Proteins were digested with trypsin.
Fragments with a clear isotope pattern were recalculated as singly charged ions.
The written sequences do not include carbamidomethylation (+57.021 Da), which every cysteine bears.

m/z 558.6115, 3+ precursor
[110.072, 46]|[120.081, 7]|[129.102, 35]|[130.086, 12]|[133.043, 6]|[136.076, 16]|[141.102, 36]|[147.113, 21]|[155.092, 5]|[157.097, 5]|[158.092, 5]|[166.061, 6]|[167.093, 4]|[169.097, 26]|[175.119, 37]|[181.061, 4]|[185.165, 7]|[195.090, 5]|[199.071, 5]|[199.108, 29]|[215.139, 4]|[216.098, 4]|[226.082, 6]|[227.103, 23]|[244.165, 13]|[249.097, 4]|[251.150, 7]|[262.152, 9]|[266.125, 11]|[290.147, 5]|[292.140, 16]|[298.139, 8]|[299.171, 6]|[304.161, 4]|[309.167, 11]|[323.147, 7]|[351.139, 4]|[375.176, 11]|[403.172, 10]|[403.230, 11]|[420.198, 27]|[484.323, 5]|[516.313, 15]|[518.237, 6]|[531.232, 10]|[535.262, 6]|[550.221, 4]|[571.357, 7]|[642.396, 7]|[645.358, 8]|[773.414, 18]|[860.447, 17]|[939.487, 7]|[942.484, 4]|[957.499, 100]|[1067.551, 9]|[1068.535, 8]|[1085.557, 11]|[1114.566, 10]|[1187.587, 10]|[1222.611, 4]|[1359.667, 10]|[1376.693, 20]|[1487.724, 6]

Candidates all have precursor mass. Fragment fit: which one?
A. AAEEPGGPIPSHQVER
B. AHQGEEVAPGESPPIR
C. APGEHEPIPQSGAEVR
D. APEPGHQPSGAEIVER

D; APEPGHQPSGAEIVER. Matches (b and y ions) = 3 for A, 1 for B, 3 for C and 13 for D.

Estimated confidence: 0.99
Peak identities:
110.072 → Imm-H
141.102 → a(2)+
158.092 → y(1)-NH3+
167.093 → internal GH-CO
169.097 → b(2)+
175.119 → y(1)+
195.090 → internal GH
199.108 → internal PE-CO
216.098 → internal SGA
227.103 → internal PE
266.125 → internal HQ
292.140 → internal PGH
298.139 → b(3)+
304.161 → y(2)+
323.147 → internal GHQ
403.230 → y(3)+
420.198 → internal PGHQ
516.313 → y(4)+
518.237 → internal PEPGH
645.358 → y(5)+
773.414 → y(7)+
860.447 → y(8)+
939.487 → y(9)-H2O+
957.499 → y(9)+
1067.551 → y(10)-H2O+
1068.535 → y(10)-NH3+
1085.557 → y(10)+
1222.611 → y(11)+
1359.667 → y(13)-NH3+
1376.693 → y(13)+
1487.724 → y(14)-H2O+